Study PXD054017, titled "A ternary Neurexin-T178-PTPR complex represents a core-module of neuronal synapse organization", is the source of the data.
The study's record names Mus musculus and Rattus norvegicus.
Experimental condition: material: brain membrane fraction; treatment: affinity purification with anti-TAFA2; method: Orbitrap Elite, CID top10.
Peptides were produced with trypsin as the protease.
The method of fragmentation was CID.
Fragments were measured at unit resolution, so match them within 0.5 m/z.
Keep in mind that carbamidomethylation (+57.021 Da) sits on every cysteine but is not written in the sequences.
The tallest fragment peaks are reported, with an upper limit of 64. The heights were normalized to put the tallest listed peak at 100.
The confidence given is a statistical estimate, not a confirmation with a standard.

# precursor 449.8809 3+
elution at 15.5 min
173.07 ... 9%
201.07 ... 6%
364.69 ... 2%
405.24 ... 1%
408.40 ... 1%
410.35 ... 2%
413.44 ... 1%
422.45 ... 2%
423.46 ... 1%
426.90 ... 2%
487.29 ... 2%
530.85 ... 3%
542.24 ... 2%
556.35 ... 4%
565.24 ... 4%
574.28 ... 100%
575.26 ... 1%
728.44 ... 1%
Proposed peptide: TVSSASSPAM(+15.99)THR, probability 99%
PTMs: oxidation on M10 | Monoisotopic mass: 1346.6249 Da | Precursor error: -3.0 ppm | Matched intensity: 87% | From protein: Anion exchange protein (Slc4a4, A7E1Z5) | Residues: 230-242 | Stretches of unproven order: T1-V2, A5-S7, P8-R13
Fragment matches:
728.44,y6
487.29,y9²⁺
530.85,y10²⁺
574.28,y11²⁺
201.07,b2
565.24,y11-H2O²⁺
173.07,a2